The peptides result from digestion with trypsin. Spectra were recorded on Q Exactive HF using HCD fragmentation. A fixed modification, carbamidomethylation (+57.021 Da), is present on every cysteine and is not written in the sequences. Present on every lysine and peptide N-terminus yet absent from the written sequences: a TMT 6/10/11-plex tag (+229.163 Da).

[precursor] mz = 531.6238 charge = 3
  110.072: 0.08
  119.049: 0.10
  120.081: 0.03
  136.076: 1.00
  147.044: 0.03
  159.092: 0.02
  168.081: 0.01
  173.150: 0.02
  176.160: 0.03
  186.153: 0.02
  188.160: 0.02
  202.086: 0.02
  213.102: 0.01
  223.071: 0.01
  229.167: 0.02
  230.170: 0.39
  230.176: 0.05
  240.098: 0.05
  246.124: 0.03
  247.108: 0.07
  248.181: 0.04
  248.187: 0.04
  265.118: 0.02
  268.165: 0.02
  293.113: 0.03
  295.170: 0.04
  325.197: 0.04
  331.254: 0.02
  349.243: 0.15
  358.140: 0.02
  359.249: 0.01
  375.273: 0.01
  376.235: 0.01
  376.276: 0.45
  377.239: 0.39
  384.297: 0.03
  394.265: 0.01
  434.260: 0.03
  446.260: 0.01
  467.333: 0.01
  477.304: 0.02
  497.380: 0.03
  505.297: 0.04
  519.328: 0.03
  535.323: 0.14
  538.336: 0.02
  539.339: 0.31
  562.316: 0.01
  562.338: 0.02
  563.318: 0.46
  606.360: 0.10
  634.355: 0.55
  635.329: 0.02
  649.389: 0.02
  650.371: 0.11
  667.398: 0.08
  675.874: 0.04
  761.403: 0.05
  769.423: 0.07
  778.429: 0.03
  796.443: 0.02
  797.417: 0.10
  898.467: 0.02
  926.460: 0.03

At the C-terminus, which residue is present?
K, lysine.

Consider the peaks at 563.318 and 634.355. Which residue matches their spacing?
The gap equals 71.037 and corresponds to alanine (A), which has a residue mass of 71.037.

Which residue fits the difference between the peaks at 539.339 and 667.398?
Observed 128.059, residue mass 128.059, matched to glutamine (Q).

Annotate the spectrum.
- y1, 376.28
- y2, 539.34
- y3, 667.40
- y4, 796.44
- b1, 377.24
- b2, 563.32
- b3, 634.36
- b4, 797.42
- b5, 926.46
- y1-NH3, 359.25
- y3-H2O, 649.39
- y3-NH3, 650.37
- y4-H2O, 778.43
- a1, 349.24
- a2, 535.32
- a3, 606.36
- a4, 769.42
- a5, 898.47
- YE-CO internal, 265.12
- YE internal, 293.11
- immonium F, 120.08
- immonium Y, 136.08
- immonium W, 159.09
- intact tag, 230.17

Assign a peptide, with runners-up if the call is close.
FWAYEQYK - high

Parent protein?
Mitochondrial adenyl nucleotide antiporter SLC25A24 (SLC25A24, Q6NUK1), residues 269 to 276.

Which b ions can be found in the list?
b1, b2, b3, b4 and b5.